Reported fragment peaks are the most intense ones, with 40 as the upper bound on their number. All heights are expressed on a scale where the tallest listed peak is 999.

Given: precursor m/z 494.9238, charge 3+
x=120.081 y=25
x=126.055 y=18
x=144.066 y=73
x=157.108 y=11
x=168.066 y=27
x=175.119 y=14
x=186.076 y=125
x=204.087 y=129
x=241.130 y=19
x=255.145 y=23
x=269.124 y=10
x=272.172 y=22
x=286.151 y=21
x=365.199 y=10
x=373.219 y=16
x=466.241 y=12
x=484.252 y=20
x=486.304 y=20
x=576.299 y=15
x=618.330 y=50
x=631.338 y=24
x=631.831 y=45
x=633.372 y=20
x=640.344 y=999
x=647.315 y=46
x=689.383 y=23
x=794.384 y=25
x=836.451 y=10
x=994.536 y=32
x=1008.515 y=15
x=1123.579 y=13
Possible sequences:
#1 REPTYFLT[+203.0794]PR - 0.40
#2 other - 0.60
Neutral mass: 1481.750 Da
Peak assignments:
mz,ion
647.315,b5
120.081,imm(F)
794.384,b6
255.145,y2-NH3
689.383,y4
272.172,y2
286.151,b2
484.252,b4
576.299,y3
175.119,y1
466.241,b4-H2O
157.108,y1-H2O
836.451,y5
269.124,b2-NH3

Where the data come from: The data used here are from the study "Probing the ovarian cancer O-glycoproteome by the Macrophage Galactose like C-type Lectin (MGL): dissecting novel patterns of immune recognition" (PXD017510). The sample was obtained from Homo sapiens. The study probes the ovarian cancer O-glycoproteome for Tn-carrying glycopeptides that bind the dendritic cell lectin MGL, using lectin weak affinity chromatography with MGL or VVA on glycoengineered ovarian cancer cells (COSMC knockout SimpleCells) and tumor tissues. These runs are VVA-enriched glycopeptides from total cell lysate or secretome of two ovarian cancer cell lines. Sample details: strain: OVCAR-3; material: total cell lysate; genotype: COSMC knockout (SimpleCell); medium: RPMI 1640 with 10% fetal calf serum; health: ovarian cancer; extract: VVA lectin weak affinity chromatography Tn-glycopeptide enrichment. The digest was prepared with trypsin. The instrument was Orbitrap Fusion, and the fragmentation method was HCD.